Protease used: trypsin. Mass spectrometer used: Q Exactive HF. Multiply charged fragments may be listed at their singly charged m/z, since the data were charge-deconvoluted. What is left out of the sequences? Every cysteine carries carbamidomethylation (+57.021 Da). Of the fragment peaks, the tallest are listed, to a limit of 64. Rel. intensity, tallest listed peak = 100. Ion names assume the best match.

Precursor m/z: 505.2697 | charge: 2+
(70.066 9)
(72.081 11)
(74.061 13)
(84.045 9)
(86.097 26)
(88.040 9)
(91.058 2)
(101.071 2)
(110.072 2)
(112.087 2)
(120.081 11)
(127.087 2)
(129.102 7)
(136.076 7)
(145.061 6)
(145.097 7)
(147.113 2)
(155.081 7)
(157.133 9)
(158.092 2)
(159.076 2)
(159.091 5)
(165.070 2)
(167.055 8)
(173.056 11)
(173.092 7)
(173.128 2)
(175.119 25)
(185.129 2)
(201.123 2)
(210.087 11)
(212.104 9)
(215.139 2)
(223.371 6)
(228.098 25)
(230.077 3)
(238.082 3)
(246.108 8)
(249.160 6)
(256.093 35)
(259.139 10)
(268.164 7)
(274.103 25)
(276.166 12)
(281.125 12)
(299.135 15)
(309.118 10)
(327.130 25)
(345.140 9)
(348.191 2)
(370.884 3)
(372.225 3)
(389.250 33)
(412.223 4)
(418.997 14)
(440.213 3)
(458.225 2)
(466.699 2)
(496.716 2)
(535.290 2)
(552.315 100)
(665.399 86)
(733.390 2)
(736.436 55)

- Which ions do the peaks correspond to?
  {"y1 +R": 175.119, "y2 +T": 276.166, "y3 +L": 389.250, "y4 +Y": 552.315, "y5 +L": 665.399, "y6 +A": 736.436, "b2 +DG": 173.056, "b3 +T": 274.103, "b4 +A": 345.140, "b5 +L": 458.225, "y1-NH3": 158.092, "y2-NH3": 259.139, "y3-NH3": 372.225, "y4-NH3": 535.290, "b3-H2O": 256.093, "b4-H2O": 327.130, "b5-H2O": 440.213, "a1": 88.040, "a2": 145.061, "a3": 246.108, "int(TA-CO)": 145.097, "int(TA-H2O)": 155.081, "int(AL-CO)": 157.133, "int(GT)": 159.076, "int(TA)": 173.092, "int(AL)": 185.129, "int(LT)": 215.139, "int(ALY)": 348.191, "imm. T": 74.061, "imm. L/I": 86.097, "imm. R-NH3": 112.087, "imm. Y": 136.076}

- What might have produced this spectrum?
  DGTALYLTR
Match probability: 99%

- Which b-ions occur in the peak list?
  b2, b3, b4 and b5.

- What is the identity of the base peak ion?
  The peak at m/z 552.315 is y4: the last 4 residues (YLTR), charge 1+.

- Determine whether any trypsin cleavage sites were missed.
  No, none.